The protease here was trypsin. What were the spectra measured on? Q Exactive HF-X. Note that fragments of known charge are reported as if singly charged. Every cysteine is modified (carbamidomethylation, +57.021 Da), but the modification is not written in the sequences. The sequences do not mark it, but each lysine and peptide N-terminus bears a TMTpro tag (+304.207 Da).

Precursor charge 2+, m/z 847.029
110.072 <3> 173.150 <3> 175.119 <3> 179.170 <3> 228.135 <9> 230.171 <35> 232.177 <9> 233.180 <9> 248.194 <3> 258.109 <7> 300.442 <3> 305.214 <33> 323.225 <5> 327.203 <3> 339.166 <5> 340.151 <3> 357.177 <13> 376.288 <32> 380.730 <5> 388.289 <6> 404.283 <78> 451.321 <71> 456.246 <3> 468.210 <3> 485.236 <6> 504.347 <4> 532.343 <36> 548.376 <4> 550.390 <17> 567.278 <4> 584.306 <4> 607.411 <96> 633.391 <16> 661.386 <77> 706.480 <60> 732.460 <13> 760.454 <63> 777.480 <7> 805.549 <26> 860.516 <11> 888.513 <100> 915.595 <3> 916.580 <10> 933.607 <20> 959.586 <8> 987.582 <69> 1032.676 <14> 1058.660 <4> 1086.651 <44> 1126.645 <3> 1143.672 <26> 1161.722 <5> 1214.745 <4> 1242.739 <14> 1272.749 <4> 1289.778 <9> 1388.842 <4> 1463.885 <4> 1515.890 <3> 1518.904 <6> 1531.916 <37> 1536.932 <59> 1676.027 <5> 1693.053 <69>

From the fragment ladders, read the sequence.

The precursor ion (m/z 847.029, charge 2+) has a neutral mass of 1692.043 Da.

y series (read from the C-terminus; start 19.018, water plus a proton):
y1 451.321: +432.303 = K(+304.21)
y2 550.390: +99.069 = V
y3 607.411: +57.021 = G
y4 706.480: +99.069 = V
y5 805.549: +99.069 = V
y6 933.607: +128.058 = Q
y7 1032.676: +99.069 = V
y8 1161.722: +129.046 = E
y9 1289.778: +128.056 = Q
Spacing between the final y ion and MH+: 403.27 = V with the terminal +304.21

b series | from N-terminus | start H+ (1.007):
b1 404.283: +403.276 = V with the terminal +304.21
b2 532.343: +128.060 = Q
b3 661.386: +129.043 = E
b4 760.454: +99.068 = V
b5 888.513: +128.059 = Q
b6 987.582: +99.069 = V
b7 1086.651: +99.069 = V
b8 1143.672: +57.021 = G
b9 1242.739: +99.067 = V
From the final b ion to the whole peptide (MH+ minus water): 432.30 = K(+304.21)

The match is VQEVQVVGVK (calculated mass 1692.043 Da).

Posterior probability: 0.99
Marked peaks:
228.14  internal VQ
258.11  internal QE
305.21  tag ion
327.20  internal VQV
339.17  internal QEV-H2O
357.18  internal QEV
376.29  a_1+
404.28  b_1+
451.32  y_1+
456.25  internal EVQV
485.24  internal QEVQ
504.35  a_2+
532.34  b_2+
550.39  y_2+
607.41  y_3+
633.39  a_3+
661.39  b_3+
706.48  y_4+
732.46  a_4+
760.45  b_4+
805.55  y_5+
860.52  a_5+
888.51  b_5+
916.58  y_6-NH3+
933.61  y_6+
959.59  a_6+
987.58  b_6+
1032.68  y_7+
1058.66  a_7+
1086.65  b_7+
1126.65  b_8-NH3+
1143.67  b_8+
1161.72  y_8+
1214.75  a_9+
1242.74  b_9+
1272.75  y_9-NH3+
1289.78  y_9+
1693.05  parent+